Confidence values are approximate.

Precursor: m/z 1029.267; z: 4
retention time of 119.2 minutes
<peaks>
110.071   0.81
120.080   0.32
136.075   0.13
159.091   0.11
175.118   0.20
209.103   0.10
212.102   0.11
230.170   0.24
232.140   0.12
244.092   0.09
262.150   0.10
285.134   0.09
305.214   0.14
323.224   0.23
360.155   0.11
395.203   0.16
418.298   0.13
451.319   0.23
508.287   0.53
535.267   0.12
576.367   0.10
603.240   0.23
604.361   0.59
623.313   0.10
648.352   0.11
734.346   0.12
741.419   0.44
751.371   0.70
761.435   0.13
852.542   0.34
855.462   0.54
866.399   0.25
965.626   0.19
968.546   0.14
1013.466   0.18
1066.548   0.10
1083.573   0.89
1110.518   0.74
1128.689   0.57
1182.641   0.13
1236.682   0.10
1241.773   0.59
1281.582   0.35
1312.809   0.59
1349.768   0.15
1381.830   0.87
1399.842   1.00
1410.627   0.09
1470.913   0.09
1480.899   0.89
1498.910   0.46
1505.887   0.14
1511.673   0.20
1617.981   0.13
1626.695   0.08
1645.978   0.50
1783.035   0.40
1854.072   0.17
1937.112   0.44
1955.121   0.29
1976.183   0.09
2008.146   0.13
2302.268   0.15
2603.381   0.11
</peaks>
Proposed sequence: [+304.2071]-K[+304.2071]DLYLASVFHATAFEWDTEGNPFDQDIYGR
Probability correct: 0.99
PTMs: a TMTpro tag on the N-terminus and a TMTpro tag on K1
Share of listed intensity explained: 75%
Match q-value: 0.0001
Source protein: Serpin H1 (Serpinh1, P19324)
Protein positions: 343-372
Protein's organism: Mus musculus
Order taken from the database: K1-D2, A13-E15, G20-N21
Ion assignments:
1399.842: b7
1480.899: b8-H2O
1381.830: b7-H2O
110.071: imm. H
1110.518: y9
751.371: y6
1312.809: b6
1241.773: b5
1128.689: b4
508.287: y4
1645.978: b9
1498.910: b8
1937.112: b12-H2O
1783.035: b10
1281.582: y11
852.542: b2
120.080: imm. F
1955.121: b12
866.399: y7
603.240: internal PFDQD
1511.673: y13
175.118: y1
965.626: b3
1013.466: y8
1854.072: b11
395.203: y3
2302.268: b15
305.214: intact tag
2008.146: b13-H2O
1617.981: a9
136.075: imm. Y
734.346: y6-NH3
232.140: y2
212.102: internal NP
159.091: imm. W
2603.381: b17
360.155: internal PFD
623.313: y5
209.103: internal HA
1470.913: a8
285.134: internal FH
1410.627: y12
244.092: internal DQ
1626.695: y14

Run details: Sample origin: Mus musculus. Conditions of this sample: material: chondrocytes; extract: total protein (unenriched); fraction: 12. The peptides come from proteins digested with trypsin. The instrument was Orbitrap Fusion Lumos.